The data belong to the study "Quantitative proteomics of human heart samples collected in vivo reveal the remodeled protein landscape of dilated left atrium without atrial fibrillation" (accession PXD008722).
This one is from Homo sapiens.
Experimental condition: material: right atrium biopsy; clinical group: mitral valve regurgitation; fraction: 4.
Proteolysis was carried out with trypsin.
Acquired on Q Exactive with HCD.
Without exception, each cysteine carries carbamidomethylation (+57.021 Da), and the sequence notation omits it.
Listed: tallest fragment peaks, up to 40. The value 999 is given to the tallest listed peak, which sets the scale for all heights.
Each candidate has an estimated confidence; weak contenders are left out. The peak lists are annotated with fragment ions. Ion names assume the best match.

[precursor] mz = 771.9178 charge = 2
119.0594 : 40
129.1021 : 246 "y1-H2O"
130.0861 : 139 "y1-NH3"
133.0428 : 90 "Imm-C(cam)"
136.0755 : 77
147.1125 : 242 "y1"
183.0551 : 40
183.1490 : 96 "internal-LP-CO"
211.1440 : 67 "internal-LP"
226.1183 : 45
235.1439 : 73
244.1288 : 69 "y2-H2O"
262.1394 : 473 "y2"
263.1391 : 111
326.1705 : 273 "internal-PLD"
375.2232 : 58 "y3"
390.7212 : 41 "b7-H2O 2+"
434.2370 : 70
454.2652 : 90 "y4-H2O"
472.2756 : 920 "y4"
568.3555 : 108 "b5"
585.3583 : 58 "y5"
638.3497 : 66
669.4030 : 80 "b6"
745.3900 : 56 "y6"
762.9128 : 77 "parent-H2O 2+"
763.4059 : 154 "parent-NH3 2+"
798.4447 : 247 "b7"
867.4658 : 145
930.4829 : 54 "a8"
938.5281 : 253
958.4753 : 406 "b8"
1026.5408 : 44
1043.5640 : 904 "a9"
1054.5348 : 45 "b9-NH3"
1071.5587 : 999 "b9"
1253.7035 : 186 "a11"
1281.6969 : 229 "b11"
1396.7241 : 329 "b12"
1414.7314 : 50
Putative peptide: RLNLATECLPLDK, 99%
Theoretical neutral mass: 1541.8236 Da
Mass error: -1.6 ppm
Backbone bonds with an ion: 8 of 12
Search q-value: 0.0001
Observed mass: 1541.821 Da